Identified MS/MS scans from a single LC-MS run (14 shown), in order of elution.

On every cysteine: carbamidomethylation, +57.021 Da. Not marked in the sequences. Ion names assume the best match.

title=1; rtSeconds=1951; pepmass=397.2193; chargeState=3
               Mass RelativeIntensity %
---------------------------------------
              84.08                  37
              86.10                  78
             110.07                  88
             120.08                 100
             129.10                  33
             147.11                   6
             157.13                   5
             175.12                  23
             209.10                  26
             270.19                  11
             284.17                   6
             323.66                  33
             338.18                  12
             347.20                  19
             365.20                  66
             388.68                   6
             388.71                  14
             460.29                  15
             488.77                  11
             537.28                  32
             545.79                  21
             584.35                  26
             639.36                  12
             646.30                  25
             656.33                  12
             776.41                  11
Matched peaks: 147.11 y1, 284.17 y2, 639.36 y6, 776.41 y7, 388.71 y7(2+), 488.77 y9(2+), 545.79 y10(2+), 129.10 y1-H2O, 537.28 y10-NH3(2+), 338.18 SLH internal, 84.08 K-NH3 immonium, 86.10 L/I immonium, 110.07 H immonium
Call: VNSLHGQGLHK
Estimated confidence: 99%
Chemical formula: C51H84N18O15; Mass error: -0.2 ppm; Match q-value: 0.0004; Source protein: gamma-glutamyl-gamma-aminobutyrate hydrolase (PP_3598, Q88GW9); Protein positions: 188-198; Residues the ladder does not order: S3-L4, G6-L9

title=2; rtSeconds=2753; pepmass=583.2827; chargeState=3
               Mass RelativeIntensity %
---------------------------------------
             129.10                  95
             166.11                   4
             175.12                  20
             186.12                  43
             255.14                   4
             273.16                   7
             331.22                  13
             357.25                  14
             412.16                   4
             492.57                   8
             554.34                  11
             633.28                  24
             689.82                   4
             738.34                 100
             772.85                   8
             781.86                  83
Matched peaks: 175.12 y1, 331.22 y2, 166.11 y2(2+), 633.28 y10(2+), 689.82 y11(2+), 738.34 y12(2+), 492.57 y12(3+), 781.86 y13(2+), 186.12 b2, 273.16 b3, 772.85 y13-H2O(2+), 255.14 b3-H2O
Call: GKSPICGNSICQDRR
Estimated confidence: 90%
Chemical formula: C68H118N26O24S2; Mass error: +0.5 ppm; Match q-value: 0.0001; Source protein: Oligoribonuclease (orn, Q88DC5); Protein positions: 99-113; Residues the ladder does not order: G1-K2, C6-D13

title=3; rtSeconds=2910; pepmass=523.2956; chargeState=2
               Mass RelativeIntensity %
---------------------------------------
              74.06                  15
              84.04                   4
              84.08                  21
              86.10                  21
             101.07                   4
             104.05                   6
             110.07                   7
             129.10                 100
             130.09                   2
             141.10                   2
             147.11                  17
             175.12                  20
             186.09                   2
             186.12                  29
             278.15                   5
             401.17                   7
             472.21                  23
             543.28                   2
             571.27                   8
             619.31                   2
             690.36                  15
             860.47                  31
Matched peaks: 147.11 y1, 278.15 y2, 690.36 y6, 860.47 y8, 186.12 b2, 129.10 y1-H2O, 130.09 y1-NH3, 84.04 Q-NH3 immonium, 84.08 K-NH3 immonium, 86.10 L/I immonium, 101.07 Q immonium, 104.05 M immonium
Call: GKGLAQNVMK
Estimated confidence: 99%
Chemical formula: C44H80N14O13S; Mass error: +1.6 ppm; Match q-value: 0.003; Source protein: ATP-binding protein (PP_3024, Q88IH5); Protein positions: 327-336; Residues the ladder does not order: G1-K2, G3-L4, A5-V8

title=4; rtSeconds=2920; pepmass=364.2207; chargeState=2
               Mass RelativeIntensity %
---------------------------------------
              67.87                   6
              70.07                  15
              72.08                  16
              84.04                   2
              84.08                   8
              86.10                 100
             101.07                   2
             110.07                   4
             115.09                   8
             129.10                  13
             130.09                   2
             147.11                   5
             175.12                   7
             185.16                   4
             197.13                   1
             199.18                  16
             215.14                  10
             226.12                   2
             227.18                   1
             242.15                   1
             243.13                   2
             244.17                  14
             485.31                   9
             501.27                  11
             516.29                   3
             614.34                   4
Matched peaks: 147.11 y1, 244.17 y2, 501.27 y5, 614.34 y6, 227.18 b2, 129.10 y1-H2O, 130.09 y1-NH3, 199.18 a2, 215.14 LE-CO internal, 226.12 GAP internal, 243.13 LE internal, 70.07 P immonium, 84.04 E-H2O immonium, 84.08 K-NH3 immonium, 86.10 L/I immonium
Call: LLEGAPK
Estimated confidence: 95%
Chemical formula: C33H58N8O10; Mass error: -1.0 ppm; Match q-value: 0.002; Source protein: DNA replication and repair protein RecF (recF, Q88RW7); Protein positions: 125-131; Residues the ladder does not order: E3-A5

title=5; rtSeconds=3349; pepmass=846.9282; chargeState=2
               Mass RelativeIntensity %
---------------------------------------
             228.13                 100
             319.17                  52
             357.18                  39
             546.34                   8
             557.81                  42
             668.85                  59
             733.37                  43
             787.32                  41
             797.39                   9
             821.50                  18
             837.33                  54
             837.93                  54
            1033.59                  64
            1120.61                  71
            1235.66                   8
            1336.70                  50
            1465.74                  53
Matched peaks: 319.17 y3, 546.34 y5, 821.50 y7, 1033.59 y9, 1120.61 y10, 1235.66 y11, 1336.70 y12, 668.85 y12(2+), 1465.74 y13, 733.37 y13(2+), 797.39 y14(2+), 228.13 b2, 357.18 b3, 837.93 p-H2O(2+)
Call: VQETDSPDKFKVSGR
Estimated confidence: 99%
Chemical formula: C72H117N21O26; Mass error: -3.6 ppm; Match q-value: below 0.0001; Source protein: Large ribosomal subunit assembly factor BipA (typA, Q88CY5); Protein positions: 347-361; Residues the ladder does not order: P7-D8, K9-F10, K11-V12, S13-R15

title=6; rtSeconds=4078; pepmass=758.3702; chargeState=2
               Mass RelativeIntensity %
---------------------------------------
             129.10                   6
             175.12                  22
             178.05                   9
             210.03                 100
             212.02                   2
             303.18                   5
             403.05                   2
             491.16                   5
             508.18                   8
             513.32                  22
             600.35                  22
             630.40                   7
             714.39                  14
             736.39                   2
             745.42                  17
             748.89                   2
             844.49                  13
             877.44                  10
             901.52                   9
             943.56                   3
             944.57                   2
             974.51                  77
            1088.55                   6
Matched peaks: 175.12 y1, 303.18 y2, 513.32 y4, 600.35 y5, 714.39 y6, 877.44 y7, 974.51 y8, 1088.55 y9
Call: AAGNNNPYNSPIQR
Estimated confidence: 99%
Chemical formula: C63H98N22O22; Mass error: +2.1 ppm; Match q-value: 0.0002; Source protein: Lipoprotein (PP_2197, Q88KU2); Protein positions: 29-42; Residues the ladder does not order: A1-N5, P11-I12

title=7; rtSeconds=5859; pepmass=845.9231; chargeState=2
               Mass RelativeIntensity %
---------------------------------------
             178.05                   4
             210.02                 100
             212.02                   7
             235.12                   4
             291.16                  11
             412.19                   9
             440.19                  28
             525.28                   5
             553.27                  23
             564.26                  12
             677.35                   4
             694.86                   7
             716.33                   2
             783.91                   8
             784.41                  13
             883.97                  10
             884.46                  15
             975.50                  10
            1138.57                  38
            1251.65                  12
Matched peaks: 291.16 y3, 564.26 y6, 677.35 y7, 975.50 y10, 1138.57 y11, 1251.65 y12, 694.86 y13(2+), 440.19 b4, 553.27 b5, 716.33 b6, 412.19 a4, 525.28 a5
Call: SSQHIYAQVISADGSK
Estimated confidence: 90%
Chemical formula: C72H115N21O26; Mass error: -0.3 ppm; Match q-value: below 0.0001; Source protein: Large ribosomal subunit protein uL18 (rplR, Q88QL9); Protein positions: 32-47; Residues the ladder does not order: S1-Q3, A7-V9, S11-D13, G14-K16

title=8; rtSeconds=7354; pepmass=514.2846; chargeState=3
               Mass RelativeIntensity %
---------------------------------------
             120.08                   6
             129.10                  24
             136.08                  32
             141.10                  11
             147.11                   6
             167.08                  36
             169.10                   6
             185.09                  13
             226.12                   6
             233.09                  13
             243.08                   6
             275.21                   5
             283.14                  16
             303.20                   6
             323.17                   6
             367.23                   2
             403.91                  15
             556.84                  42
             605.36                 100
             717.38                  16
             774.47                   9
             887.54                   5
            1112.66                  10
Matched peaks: 147.11 y1, 275.21 y2, 774.47 y7, 1112.66 y10, 556.84 y10(2+), 605.36 y11(2+), 403.91 y11(3+), 129.10 y1-H2O, 243.08 b2-H2O, 233.09 a2, 141.10 AP-CO internal, 169.10 AP internal, 226.12 PQ internal, 323.17 PPQ internal
Call: EMAPPQISAEVLKK
Estimated confidence: 90%
Chemical formula: C68H117N17O21S; Mass error: -0.7 ppm; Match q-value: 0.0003; Source protein: Chaperone protein DnaK (dnaK, Q88DU2); Protein positions: 109-122; Residues the ladder does not order: E1-A3, P5-I7, S8-L12

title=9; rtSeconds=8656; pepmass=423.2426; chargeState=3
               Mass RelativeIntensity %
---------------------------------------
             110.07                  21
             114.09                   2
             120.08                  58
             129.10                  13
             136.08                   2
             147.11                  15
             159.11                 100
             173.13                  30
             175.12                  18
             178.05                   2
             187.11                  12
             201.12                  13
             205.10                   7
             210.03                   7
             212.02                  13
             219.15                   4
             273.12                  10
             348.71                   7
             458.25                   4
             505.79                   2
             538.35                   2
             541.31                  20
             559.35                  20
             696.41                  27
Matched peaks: 175.12 y1, 559.35 y5, 696.41 y6, 348.71 y6(2+), 505.79 y9(2+), 541.31 y10(2+), 187.11 b2, 159.11 a2, 173.13 SL-CO internal, 201.12 SL internal, 273.12 ASN internal, 110.07 H immonium
Call: SVASNIHSLLAR
Estimated confidence: 90%
Chemical formula: C54H94N18O17; Mass error: +1.2 ppm; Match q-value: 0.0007; Source protein: Sel1 repeat family protein (PP_0174, Q88RF6); Protein positions: 10-21; Residues the ladder does not order: S1-V2, S4-I6, S8-A11

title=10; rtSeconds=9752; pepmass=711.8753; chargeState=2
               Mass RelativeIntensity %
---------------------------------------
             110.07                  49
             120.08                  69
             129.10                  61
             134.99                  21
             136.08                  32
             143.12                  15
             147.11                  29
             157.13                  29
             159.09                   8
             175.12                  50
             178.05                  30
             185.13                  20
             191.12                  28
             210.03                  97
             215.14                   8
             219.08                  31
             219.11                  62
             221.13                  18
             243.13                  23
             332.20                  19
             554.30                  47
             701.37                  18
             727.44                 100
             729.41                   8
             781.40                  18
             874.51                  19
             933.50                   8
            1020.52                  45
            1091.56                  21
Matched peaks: 175.12 y1, 1020.52 y10, 1091.56 y11, 219.11 b2, 332.20 b3, 191.12 a2, 120.08 F immonium
Call: AFLASGFNVVGNAR
Estimated confidence: 90%
Chemical formula: C64H99N19O18; Mass error: -3.9 ppm; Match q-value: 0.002; Source protein: 3-oxoacyl-(Acyl-carrier-protein) reductase (PP_2503, Q88JZ0); Protein positions: 23-36; Residues the ladder does not order: A1-F2, S5-A13

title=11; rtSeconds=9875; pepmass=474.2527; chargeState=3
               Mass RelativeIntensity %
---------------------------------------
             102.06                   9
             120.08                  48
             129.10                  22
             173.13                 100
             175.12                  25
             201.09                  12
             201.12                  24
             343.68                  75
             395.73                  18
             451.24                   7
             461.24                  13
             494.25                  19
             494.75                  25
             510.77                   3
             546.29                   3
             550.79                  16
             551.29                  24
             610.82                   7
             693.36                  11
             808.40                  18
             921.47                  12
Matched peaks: 175.12 y1, 693.36 y6, 808.40 y7, 921.47 y8, 461.24 y8(2+), 510.77 y9(2+), 546.29 y10(2+), 610.82 y11(2+), 201.12 b2, 550.79 b11-NH3(2+), 173.13 a2, 201.09 EA internal, 102.06 E immonium, 120.08 F immonium
Call: SLEAVLDGFKGER
Estimated confidence: 99%
Chemical formula: C62H101N17O21; Mass error: +0.3 ppm; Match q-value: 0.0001; Source protein: Chromosome partitioning protein ParA (PP_0693, Q88Q05); Protein positions: 446-458; Residues the ladder does not order: S1-L2, G8-E12

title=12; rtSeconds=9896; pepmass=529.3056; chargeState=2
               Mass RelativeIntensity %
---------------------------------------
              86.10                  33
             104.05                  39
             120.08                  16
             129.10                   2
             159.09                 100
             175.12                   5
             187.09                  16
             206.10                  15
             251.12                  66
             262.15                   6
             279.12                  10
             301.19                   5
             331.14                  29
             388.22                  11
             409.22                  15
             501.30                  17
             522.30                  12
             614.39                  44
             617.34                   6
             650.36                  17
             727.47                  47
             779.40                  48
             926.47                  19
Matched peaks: 301.19 y3, 388.22 y4, 501.30 y5, 614.39 y6, 727.47 y7, 331.14 b3, 129.10 y1-H2O, 86.10 L/I immonium, 159.09 W immonium
Call: SGWLIISGPK
Estimated confidence: 99%
Chemical formula: C50H80N12O13; Mass error: -0.1 ppm; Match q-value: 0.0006; Source protein: Glutamate-pyruvate aminotransferase AlaA (alaA, Q88LQ7); Protein positions: 248-257; Residues the ladder does not order: S1-W3, G8-K10
Probable co-eluting peptide: MFEQLFSR, charge 2, m/z 529.26; its peaks: 175.12 y1, 262.15 y2, 279.12 b2, 409.22 y3, 522.30 y4, 650.36 y5, 779.40 y6, 926.47 y7

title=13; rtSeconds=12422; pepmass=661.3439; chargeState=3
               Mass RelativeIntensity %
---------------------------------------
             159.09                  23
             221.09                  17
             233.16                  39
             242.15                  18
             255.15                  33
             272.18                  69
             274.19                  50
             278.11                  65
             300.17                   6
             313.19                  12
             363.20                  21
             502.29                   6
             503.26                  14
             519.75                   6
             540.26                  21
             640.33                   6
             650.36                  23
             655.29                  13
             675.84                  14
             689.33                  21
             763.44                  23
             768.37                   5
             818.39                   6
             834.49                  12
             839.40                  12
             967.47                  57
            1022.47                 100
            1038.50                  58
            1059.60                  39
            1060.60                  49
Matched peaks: 540.26 y4, 655.29 y5, 768.37 y6, 839.40 y7, 967.47 y9, 1038.50 y10, 519.75 y10(2+), 640.33 y13(2+), 675.84 y14(2+), 221.09 b2, 278.11 b3, 242.15 LGA internal, 313.19 GALA internal
Call: YGGLGALAGAIAGAAIDHNNR
Estimated confidence: 85%
Competing matches: YGGLGALAGALAGAAIDHNNR (15%)
The sequence fits with Ile and with Leu.
Chemical formula: C85H136N28O27; Mass error: -1.6 ppm; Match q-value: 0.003; Source protein: OmpA/MotB domain-containing protein (yiaD, Q88PS5); Protein positions: 41-61; Residues the ladder does not order: Y1-G2, L4-L7, G9-I11, G13-A14, H18-R21

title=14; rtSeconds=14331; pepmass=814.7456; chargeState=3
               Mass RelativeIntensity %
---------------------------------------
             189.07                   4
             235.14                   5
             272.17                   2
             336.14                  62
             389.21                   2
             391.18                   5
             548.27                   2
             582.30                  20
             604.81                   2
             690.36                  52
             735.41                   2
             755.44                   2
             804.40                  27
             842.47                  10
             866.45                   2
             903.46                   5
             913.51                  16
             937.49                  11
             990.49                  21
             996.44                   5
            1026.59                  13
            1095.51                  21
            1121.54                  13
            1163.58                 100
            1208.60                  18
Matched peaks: 389.21 y4, 690.36 y7, 804.40 y8, 903.46 y9, 990.49 y10, 1121.54 y11, 996.44 b8, 1095.51 b9, 548.27 b9(2+), 1208.60 b10, 604.81 b10(2+), 235.14 a2
Call: YVMDKIDMVLLMSVNPGFGGQK
Estimated confidence: 85%
Competing matches: something else (15%)
Chemical formula: C109H176N26O31S3; Mass error: -0.3 ppm; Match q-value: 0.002; Source protein: Ribulose-phosphate 3-epimerase (rpe, Q88QS3); Protein positions: 128-149; Residues the ladder does not order: Y1-M8, P16-F18, G19-K22

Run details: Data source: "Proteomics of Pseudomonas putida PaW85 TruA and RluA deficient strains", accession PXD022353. Organism(s): Pseudomonas putida KT2440. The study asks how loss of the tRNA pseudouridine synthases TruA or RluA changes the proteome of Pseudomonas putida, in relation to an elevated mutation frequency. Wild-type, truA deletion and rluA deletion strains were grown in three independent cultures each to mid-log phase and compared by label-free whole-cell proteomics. Enzyme: trypsin. Source instrument: LTQ Orbitrap XL.